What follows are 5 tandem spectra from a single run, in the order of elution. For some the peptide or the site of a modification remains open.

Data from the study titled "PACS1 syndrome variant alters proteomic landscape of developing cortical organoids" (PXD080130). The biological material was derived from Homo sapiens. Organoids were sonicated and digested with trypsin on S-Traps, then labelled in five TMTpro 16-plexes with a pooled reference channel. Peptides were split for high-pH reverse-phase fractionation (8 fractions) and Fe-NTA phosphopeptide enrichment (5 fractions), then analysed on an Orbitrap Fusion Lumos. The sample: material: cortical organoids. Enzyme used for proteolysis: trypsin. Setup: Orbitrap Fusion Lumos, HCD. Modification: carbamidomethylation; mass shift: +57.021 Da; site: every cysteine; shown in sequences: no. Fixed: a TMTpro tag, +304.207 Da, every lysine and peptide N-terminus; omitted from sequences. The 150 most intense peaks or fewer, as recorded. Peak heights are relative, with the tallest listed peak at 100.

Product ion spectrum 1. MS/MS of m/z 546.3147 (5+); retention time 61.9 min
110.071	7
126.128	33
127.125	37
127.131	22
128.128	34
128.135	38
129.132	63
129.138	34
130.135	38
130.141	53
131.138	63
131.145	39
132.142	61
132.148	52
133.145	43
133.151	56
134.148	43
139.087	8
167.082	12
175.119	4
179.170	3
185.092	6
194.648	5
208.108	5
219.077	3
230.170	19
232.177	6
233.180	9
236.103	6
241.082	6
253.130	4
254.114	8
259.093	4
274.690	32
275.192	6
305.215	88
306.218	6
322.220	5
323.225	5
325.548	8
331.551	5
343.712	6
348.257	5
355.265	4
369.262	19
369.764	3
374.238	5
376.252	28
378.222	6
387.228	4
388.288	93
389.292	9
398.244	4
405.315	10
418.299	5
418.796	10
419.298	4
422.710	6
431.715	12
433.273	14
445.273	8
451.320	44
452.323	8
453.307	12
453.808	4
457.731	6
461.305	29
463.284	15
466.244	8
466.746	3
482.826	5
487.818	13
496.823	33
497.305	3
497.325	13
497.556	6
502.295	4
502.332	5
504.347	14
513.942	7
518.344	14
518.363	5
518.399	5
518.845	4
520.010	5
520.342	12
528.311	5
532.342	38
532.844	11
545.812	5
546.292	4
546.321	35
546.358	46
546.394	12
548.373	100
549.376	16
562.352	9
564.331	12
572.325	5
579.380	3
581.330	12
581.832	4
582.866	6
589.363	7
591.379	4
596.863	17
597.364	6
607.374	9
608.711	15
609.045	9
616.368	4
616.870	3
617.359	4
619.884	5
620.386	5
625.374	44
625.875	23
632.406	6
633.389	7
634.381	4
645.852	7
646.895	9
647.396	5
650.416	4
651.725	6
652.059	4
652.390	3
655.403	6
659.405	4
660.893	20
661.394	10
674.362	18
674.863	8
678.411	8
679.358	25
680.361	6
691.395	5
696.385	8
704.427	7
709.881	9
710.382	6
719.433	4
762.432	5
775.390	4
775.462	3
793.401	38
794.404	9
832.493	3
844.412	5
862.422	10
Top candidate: KVS[Phospho]SAEGAAKEEPK, probability 95%
Cleavages seen: 10 of 13
Labelled peaks: 126.128 [reporter], 127.125 [reporter], 127.131 [reporter], 128.128 [reporter], 128.135 [reporter], 129.132 [reporter], 129.138 [reporter], 130.135 [reporter], 130.141 [reporter], 131.138 [reporter], 131.145 [reporter], 132.142 [reporter], 132.148 [reporter], 133.145 [reporter], 133.151 [reporter], 134.148 [reporter], 274.690 [y2++], 275.192 [y2++ isotope], 305.215 [cleaved tag], 306.218 [cleaved tag isotope], 369.262 [b1++], 369.764 [b1++ isotope], 418.796 [b2++], 419.298 [b2++ isotope], 451.320 [y1], 452.323 [y1 isotope], 453.307 [b3-H3PO4++], 453.808 [b3-H3PO4++ isotope], 496.823 [b4-H3PO4++], 497.325 [b4-H3PO4++ isotope], 502.295 [b3++], 532.342 [b5-H3PO4++], 532.844 [b5-H3PO4++ isotope], 548.373 [y2], 549.376 [y2 isotope], 572.325 [b5-H2O++], 581.330 [b5++], 581.832 [b5++ isotope], 596.863 [b6-H3PO4++], 597.364 [b6-H3PO4++ isotope], 619.884 [y5++], 620.386 [y5++ isotope], 625.374 [b7-H3PO4++], 625.875 [b7-H3PO4++ isotope], 632.406 [internal-GAAK], 633.389 [internal-AKE], 645.852 [b6++], 646.895 [y6-NH3++], 647.396 [y6-NH3++ isotope], 655.403 [y6++], 659.405 [y3-H2O], 660.893 [b8-H3PO4++], 661.394 [b8-H3PO4++ isotope], 674.362 [b7++], 674.863 [b7++ isotope], 691.395 [internal-KEE], 704.427 [internal-AAKE], 709.881 [b8++], 710.382 [b8++ isotope], 719.433 [y8++], 762.432 [internal-AKEE]

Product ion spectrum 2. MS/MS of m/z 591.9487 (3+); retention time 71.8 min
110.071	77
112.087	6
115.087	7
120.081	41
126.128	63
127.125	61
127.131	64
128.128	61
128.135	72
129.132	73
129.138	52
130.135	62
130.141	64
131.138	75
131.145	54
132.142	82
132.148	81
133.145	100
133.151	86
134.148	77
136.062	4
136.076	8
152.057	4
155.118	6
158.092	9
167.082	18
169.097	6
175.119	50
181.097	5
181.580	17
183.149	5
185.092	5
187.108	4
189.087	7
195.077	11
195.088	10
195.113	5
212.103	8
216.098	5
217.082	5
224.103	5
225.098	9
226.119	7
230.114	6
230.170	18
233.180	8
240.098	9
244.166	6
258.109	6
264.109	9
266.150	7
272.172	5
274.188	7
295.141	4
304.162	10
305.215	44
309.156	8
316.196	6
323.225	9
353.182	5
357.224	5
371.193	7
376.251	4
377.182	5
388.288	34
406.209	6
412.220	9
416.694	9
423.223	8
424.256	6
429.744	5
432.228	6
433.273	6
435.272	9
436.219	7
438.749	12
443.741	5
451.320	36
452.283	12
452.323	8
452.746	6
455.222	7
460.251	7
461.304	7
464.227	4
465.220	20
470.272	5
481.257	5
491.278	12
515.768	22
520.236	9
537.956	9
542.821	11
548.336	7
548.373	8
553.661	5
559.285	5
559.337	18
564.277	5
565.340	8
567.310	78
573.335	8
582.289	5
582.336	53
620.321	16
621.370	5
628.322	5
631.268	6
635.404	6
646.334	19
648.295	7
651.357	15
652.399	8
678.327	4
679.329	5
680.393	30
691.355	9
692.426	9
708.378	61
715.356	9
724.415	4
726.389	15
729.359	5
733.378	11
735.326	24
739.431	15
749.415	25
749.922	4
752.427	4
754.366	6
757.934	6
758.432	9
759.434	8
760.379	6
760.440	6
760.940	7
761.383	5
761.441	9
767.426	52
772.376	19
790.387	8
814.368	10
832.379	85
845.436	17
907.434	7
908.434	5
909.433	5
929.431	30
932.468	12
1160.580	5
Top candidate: FDLSHGS[Phospho]PQM[Oxidation]VR, probability 99%
Cleavages seen: 9 of 11
Labelled peaks: 110.071 [imm. H], 112.087 [imm. R-NH3], 120.081 [imm. F], 126.128 [reporter], 127.125 [reporter], 127.131 [reporter], 128.128 [reporter], 128.135 [reporter], 129.132 [reporter], 129.138 [reporter], 130.135 [reporter], 130.141 [reporter], 131.138 [reporter], 131.145 [reporter], 132.142 [reporter], 132.148 [reporter], 133.145 [reporter], 133.151 [reporter], 134.148 [reporter], 158.092 [y1-NH3], 175.119 [y1], 274.188 [y2], 305.215 [cleaved tag], 357.224 [y3-CH4SO], 443.741 [b5-H2O++], 452.283 [b1], 452.746 [b5++], 455.222 [y8-H3PO4++], 481.257 [b6++], 515.768 [b7-H3PO4++], 559.285 [prec-H3PO4+++], 567.310 [b2], 582.336 [y5-CH4SO], 628.322 [b9-H3PO4++], 646.334 [y5], 652.399 [a3], 680.393 [b3], 715.356 [y6-H3PO4], 739.431 [a4], 749.415 [b4-H2O], 767.426 [b4], 772.376 [y7-H3PO4], 909.433 [y8-H3PO4]

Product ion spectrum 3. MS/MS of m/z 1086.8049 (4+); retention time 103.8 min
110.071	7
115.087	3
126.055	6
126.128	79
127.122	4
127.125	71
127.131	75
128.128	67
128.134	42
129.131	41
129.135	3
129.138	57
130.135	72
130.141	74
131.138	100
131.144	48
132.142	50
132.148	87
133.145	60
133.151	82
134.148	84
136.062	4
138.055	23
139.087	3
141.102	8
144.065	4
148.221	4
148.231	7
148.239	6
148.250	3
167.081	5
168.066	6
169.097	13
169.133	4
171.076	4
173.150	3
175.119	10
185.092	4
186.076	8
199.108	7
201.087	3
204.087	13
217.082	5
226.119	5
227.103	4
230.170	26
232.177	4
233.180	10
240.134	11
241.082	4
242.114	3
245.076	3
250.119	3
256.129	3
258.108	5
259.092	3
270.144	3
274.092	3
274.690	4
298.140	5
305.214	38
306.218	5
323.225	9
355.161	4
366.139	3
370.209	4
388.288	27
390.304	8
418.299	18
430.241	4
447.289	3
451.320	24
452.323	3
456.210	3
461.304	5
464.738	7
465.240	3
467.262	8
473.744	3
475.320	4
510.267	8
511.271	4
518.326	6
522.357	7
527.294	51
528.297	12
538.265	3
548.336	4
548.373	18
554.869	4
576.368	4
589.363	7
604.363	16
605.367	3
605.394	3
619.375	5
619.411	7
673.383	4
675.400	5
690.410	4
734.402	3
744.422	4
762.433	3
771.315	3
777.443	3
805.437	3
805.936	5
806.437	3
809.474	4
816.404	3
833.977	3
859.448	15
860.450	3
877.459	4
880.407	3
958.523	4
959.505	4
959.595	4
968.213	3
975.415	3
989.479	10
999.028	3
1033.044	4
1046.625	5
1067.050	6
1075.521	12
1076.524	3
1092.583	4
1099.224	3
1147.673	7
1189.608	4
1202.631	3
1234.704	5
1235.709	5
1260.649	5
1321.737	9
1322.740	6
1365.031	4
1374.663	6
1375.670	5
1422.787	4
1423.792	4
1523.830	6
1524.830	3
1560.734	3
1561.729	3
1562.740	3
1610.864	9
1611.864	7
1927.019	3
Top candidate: LGEASDS[Phospho]ELADADKASVASEVSTTSSTSKPPTGR, probability 80%; LGEAS[Phospho]DSELADADKASVASEVSTTSSTSKPPTGR, probability 15%
Labelled peaks (best match): 126.128 [reporter], 127.122 [reporter], 127.125 [reporter], 127.131 [reporter], 128.128 [reporter], 128.134 [reporter], 129.131 [reporter], 129.135 [reporter], 129.138 [reporter], 130.135 [reporter], 130.141 [reporter], 131.138 [reporter], 131.144 [reporter], 132.142 [reporter], 132.148 [reporter], 133.145 [reporter], 133.151 [reporter], 134.148 [reporter], 175.119 [y1], 256.129 [internal-PTG], 258.108 [internal-GEA], 305.214 [cleaved tag], 306.218 [cleaved tag isotope], 390.304 [a1], 418.299 [b1], 430.241 [y4], 475.320 [b2], 510.267 [y5-NH3], 511.271 [y5-NH3 isotope], 527.294 [y5], 528.297 [y5 isotope], 576.368 [a3], 604.363 [b3], 605.367 [b3 isotope], 619.375 [internal-ADK], 675.400 [b4], 690.410 [internal-ADKA], 734.402 [internal-DADK], 744.422 [b5-H2O], 762.433 [b5], 805.936 [y13++], 806.437 [y13++ isotope], 859.448 [b6-H2O], 860.450 [b6-H2O isotope], 877.459 [b6], 959.595 [y6], 999.028 [y17++], 1046.625 [y7], 1075.521 [b8-H3PO4], 1076.524 [b8-H3PO4 isotope], 1147.673 [y8], 1234.704 [y9], 1235.709 [y9 isotope], 1321.737 [y10], 1322.740 [y10 isotope], 1374.663 [b11-H3PO4], 1375.670 [b11-H3PO4 isotope], 1422.787 [y11], 1423.792 [y11 isotope], 1523.830 [y12], 1524.830 [y12 isotope], 1560.734 [b13-H3PO4], 1561.729 [b13-H3PO4 isotope], 1562.740 [b13-H3PO4 2nd isotope], 1610.864 [y13], 1611.864 [y13 isotope]

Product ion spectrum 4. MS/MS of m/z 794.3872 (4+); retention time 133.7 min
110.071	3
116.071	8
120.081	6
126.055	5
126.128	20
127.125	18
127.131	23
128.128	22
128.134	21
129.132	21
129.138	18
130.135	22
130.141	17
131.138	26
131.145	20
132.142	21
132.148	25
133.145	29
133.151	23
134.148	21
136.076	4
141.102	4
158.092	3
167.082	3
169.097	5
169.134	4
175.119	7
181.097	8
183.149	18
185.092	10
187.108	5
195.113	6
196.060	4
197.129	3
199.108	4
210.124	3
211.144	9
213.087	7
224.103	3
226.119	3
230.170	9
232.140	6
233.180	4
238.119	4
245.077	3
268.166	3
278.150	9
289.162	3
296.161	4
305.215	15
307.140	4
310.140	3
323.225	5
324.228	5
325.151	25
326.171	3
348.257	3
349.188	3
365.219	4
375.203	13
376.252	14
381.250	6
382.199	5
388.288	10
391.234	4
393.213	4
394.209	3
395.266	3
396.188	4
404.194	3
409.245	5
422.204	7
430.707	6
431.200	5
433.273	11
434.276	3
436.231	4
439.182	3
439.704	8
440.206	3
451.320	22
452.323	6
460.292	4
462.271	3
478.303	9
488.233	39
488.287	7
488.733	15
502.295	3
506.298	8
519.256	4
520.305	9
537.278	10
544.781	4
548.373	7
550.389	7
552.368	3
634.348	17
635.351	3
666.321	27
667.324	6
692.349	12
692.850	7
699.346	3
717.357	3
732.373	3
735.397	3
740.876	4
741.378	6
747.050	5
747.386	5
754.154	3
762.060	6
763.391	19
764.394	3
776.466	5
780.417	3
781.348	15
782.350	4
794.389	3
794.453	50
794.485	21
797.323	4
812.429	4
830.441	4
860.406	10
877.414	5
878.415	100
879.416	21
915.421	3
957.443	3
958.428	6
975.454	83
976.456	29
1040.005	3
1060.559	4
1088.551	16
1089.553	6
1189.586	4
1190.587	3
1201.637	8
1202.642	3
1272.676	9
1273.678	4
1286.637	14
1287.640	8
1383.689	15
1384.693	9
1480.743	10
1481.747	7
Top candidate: AGSNEDPILAPSGT[Phospho]PPPTIPPDETFGGR, probability 60%; AGSNEDPILAPS[Phospho]GTPPPTIPPDETFGGR, probability 35%
Labelled peaks (best match): 120.081 [imm. F], 126.128 [reporter], 127.125 [reporter], 127.131 [reporter], 128.128 [reporter], 128.134 [reporter], 129.132 [reporter], 129.138 [reporter], 130.135 [reporter], 130.141 [reporter], 131.138 [reporter], 131.145 [reporter], 132.142 [reporter], 132.148 [reporter], 133.145 [reporter], 133.151 [reporter], 134.148 [reporter], 141.102 [internal-AP-CO], 158.092 [y1-NH3], 167.082 [internal-PS-H2O], 169.097 [internal-AP], 175.119 [y1], 181.097 [internal-PT-H2O], 183.149 [internal-PI-CO], 185.092 [internal-PS], 195.113 [internal-PP], 199.108 [internal-PT], 211.144 [internal-PI], 213.087 [internal-DP], 232.140 [y2], 245.077 [internal-ED], 278.150 [internal-PPT-H2O], 289.162 [y3], 296.161 [internal-PPT], 305.215 [cleaved tag], 310.140 [internal-PPD], 324.228 [internal-PIL], 325.151 [y6-NH3++], 326.171 [internal-DPI], 348.257 [a1], 376.252 [b1], 393.213 [internal-PPPT], 395.266 [internal-PILA], 409.245 [internal-PPTI], 433.273 [b2], 434.276 [b2 isotope], 436.231 [y4], 439.182 [internal-PPDE], 439.704 [y8++], 440.206 [y8++ isotope], 488.233 [y9++], 488.733 [y9++ isotope], 502.295 [b3-H2O], 506.298 [internal-PPPTI], 520.305 [b3], 537.278 [y5], 634.348 [b4], 635.351 [b4 isotope], 666.321 [y6], 667.324 [y6 isotope], 692.349 [y13++], 692.850 [y13++ isotope], 735.397 [a5], 740.876 [y14++], 741.378 [y14++ isotope], 763.391 [b5], 764.394 [b5 isotope], 781.348 [y7], 782.350 [y7 isotope], 794.389 [prec++++], 860.406 [b6-H2O], 878.415 [b6], 879.416 [b6 isotope], 1060.559 [a8], 1088.551 [b8], 1089.553 [b8 isotope], 1189.586 [y11], 1190.587 [y11 isotope], 1201.637 [b9], 1202.642 [b9 isotope], 1272.676 [b10], 1273.678 [b10 isotope], 1286.637 [y12], 1287.640 [y12 isotope], 1383.689 [y13], 1384.693 [y13 isotope], 1480.743 [y14], 1481.747 [y14 isotope]

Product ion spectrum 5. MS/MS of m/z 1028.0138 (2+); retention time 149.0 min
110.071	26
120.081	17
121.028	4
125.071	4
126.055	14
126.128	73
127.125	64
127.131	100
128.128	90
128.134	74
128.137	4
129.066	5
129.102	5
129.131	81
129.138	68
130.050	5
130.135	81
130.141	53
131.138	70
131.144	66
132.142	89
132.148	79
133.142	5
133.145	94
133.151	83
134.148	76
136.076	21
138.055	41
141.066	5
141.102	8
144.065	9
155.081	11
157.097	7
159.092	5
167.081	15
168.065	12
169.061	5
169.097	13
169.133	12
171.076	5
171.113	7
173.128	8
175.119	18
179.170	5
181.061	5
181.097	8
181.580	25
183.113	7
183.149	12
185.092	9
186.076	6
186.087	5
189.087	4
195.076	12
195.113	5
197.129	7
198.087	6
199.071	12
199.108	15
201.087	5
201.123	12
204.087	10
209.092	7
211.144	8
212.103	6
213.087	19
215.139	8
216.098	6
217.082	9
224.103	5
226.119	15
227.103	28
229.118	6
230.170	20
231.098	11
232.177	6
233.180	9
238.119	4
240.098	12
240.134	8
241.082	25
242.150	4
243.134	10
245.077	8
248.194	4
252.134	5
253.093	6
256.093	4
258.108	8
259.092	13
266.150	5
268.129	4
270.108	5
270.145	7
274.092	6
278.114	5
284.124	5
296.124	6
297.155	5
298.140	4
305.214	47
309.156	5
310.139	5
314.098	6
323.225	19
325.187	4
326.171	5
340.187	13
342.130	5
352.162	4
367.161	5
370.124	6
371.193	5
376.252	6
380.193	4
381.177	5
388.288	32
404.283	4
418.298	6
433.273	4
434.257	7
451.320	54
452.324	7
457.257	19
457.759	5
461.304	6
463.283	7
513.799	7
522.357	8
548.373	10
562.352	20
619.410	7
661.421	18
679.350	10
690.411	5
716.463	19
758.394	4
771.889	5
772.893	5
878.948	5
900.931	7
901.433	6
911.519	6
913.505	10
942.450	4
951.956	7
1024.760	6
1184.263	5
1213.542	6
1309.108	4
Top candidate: ISGVDRYY[Phospho]VS[Phospho]K, probability 65%; ISGVDRY[Phospho]YVS[Phospho]K, probability 20%
Labelled peaks (best match): 126.128 [reporter], 127.125 [reporter], 127.131 [reporter], 128.128 [reporter], 128.134 [reporter], 128.137 [reporter], 129.131 [reporter], 129.138 [reporter], 130.135 [reporter], 130.141 [reporter], 131.138 [reporter], 131.144 [reporter], 132.142 [reporter], 132.148 [reporter], 133.142 [reporter], 133.145 [reporter], 133.151 [reporter], 134.148 [reporter], 136.076 [imm. Y], 305.214 [cleaved tag], 418.298 [b1], 451.320 [y1], 452.324 [y1 isotope], 562.352 [b3], 619.410 [y3-H3PO4], 661.421 [b4]